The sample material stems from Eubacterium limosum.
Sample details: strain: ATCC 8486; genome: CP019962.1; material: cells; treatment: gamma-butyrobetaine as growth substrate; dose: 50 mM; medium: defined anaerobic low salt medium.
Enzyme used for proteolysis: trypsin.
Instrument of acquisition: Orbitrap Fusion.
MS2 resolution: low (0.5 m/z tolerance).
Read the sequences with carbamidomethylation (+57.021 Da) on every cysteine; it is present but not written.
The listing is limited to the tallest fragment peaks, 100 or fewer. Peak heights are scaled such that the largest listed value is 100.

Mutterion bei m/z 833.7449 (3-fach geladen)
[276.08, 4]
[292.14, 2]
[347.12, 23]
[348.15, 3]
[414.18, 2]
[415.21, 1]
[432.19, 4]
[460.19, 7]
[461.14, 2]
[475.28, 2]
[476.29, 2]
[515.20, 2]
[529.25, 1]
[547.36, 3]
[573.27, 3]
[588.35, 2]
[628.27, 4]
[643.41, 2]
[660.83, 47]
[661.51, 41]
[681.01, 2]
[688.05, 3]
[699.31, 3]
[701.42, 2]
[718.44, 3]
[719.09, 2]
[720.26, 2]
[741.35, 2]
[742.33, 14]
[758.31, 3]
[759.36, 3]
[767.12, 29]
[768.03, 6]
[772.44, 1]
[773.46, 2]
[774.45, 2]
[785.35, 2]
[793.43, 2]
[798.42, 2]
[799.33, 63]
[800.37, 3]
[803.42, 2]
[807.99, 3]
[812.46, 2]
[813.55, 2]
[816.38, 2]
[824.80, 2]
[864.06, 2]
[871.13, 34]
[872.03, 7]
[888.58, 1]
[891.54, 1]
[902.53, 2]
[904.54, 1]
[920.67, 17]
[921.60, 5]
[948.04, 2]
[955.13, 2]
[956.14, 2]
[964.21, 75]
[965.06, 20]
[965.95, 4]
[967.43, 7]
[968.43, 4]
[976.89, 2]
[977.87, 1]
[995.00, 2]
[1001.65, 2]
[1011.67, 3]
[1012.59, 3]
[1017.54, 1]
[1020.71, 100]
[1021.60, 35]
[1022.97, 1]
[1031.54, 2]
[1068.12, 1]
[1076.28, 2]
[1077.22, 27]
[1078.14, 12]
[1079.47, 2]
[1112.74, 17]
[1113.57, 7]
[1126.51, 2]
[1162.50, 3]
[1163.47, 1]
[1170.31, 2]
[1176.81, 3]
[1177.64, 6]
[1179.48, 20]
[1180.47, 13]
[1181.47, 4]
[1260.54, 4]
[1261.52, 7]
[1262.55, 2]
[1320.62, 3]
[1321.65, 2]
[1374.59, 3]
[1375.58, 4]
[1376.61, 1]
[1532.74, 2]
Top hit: CDAIISVAHPDFRDELIAEAEK, confident
Modifications: only the fixed ones; Formula: C108H171N29O37S; Intensity explained: 64%; Bond coverage: 9 of 21; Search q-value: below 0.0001; Neutral mass: 2498.213 Da
Assigned peaks: 547.36 [y5], 902.53 [y8], 1320.62 [y11], 660.83 [y11(2+)], 1532.74 [y13], 767.12 [y13(2+)], 871.13 [y15(2+)], 964.21 [y17(2+)], 1020.71 [y18(2+)], 1170.31 [y21(2+)], 460.19 [b4], 573.27 [b5], 967.43 [b9], 1179.48 [b11], 799.33 [b14(2+)], 1012.59 [b18(2+)], 741.35 [b7-H2O], 812.46 [b8-H2O], 432.19 [a4], 347.12 [b3 or y3], 920.67 [y16(2+) or b16(2+)], 1077.22 [y19(2+) or b19(2+)], 1112.74 [y20(2+) or b20(2+)], 461.14 [b4 isotope], 968.43 [b9 isotope], 1180.47 [b11 isotope], 1321.65 [y11 isotope]